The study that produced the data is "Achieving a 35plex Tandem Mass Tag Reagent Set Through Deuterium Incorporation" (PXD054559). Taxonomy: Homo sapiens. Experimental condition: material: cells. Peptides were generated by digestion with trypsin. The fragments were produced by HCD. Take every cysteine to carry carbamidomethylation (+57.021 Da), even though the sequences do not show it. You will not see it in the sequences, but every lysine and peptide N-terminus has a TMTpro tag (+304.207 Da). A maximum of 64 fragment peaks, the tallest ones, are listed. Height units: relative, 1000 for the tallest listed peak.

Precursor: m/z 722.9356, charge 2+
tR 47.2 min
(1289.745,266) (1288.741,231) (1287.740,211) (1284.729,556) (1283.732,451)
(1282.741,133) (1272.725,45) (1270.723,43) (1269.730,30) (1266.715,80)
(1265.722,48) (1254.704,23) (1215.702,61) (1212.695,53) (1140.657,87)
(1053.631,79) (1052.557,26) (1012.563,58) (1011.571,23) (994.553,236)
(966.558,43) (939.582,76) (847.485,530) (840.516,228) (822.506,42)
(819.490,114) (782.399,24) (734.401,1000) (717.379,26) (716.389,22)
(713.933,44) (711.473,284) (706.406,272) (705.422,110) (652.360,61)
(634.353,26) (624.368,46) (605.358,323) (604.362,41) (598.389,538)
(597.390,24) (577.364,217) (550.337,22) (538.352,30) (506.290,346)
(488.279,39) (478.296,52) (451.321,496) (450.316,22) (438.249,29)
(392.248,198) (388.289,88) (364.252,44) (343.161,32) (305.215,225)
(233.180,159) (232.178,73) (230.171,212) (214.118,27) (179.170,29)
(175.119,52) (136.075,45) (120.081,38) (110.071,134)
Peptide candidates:
1. SNVEIFK: 99%
Theoretical neutral mass: 1443.8583 Da; Share of listed intensity explained: 60%; Cleavages seen: 6 of 6; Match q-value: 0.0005; Precursor neutral mass: 1443.857 Da
Peak labels: b4 = 734.401, y2 = 598.389, b5 = 847.485, y1 = 451.321, b2 = 506.290, b3 = 605.358, y3 = 711.473, a4 = 706.406, b6 = 994.553, y4 = 840.516, cleaved tag = 305.215, a3 = 577.364, b1 = 392.248, a5 = 819.490, y6 = 1053.631, y5 = 939.582, a2 = 478.296, a1 = 364.252, parent-H2O++ = 713.933, a6 = 966.558, y4-H2O = 822.506, b2-H2O = 488.279, immonium F = 120.081, int NVE = 343.161, int NV = 214.118, b4-NH3 = 717.379, b4-H2O = 716.389